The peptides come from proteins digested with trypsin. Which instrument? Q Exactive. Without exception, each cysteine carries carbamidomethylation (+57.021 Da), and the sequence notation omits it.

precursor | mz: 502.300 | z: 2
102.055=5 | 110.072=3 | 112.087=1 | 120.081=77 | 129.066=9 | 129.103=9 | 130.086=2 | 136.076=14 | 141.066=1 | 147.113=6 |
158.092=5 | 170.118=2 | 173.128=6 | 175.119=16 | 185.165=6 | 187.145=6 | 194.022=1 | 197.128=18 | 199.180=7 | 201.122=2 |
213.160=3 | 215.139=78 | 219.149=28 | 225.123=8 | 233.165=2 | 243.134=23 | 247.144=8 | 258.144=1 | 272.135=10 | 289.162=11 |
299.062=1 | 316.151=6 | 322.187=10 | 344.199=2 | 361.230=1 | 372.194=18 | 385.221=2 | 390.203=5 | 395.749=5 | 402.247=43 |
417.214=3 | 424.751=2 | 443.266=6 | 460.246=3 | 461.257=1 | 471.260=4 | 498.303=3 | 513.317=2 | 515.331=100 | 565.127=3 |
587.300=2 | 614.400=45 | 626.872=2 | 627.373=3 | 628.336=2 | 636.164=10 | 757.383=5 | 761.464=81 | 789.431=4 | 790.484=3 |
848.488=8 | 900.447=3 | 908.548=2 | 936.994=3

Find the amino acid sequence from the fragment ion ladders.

Precursor m/z 502.300 at 2+ works out to 1002.585 Da neutral mass.

y ladder as read from the C-terminus, with water plus a proton (19.018) as the base:
y1 175.119: +156.101 = R
y2 289.162: +114.043 = N
y3 402.247: +113.085 = L/I
y4 515.331: +113.084 = L/I
y5 614.400: +99.069 = V
y6 761.464: +147.064 = F
What remains between the final y ion and the whole peptide (MH+)? 242.13 = a gap, perhaps E + L/I, or K + N

Reading the b ions from the N-terminus, with a proton (1.007) as the start:
b2 243.134: +242.127 = a gap, perhaps E + L/I, or K + N
b3 390.203: +147.069 = F

These singly charged ions give only part of the sequence: [242.127 Da]FVLLNR. Mass does not tell L from I, so L stands for either.

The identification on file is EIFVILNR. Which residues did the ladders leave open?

EI weighs 242.127, for the gap of 242.127.
The peptide's calculated mass is 1002.586 Da.

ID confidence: high
Assigned peaks:
175.119 → y1
289.162 → y2
402.247 → y3
515.331 → y4
614.400 → y5
761.464 → y6
243.134 → b2
390.203 → b3
158.092 → y1-NH3
272.135 → y2-NH3
385.221 → y3-NH3
498.303 → y4-NH3
225.123 → b2-H2O
372.194 → b3-H2O
471.260 → b4-H2O
102.055 → a1
215.139 → a2
185.165 → int. VI-CO
213.160 → int. VI
219.149 → int. FV-CO
247.144 → int. FV
112.087 → immonium R-NH3
120.081 → immonium F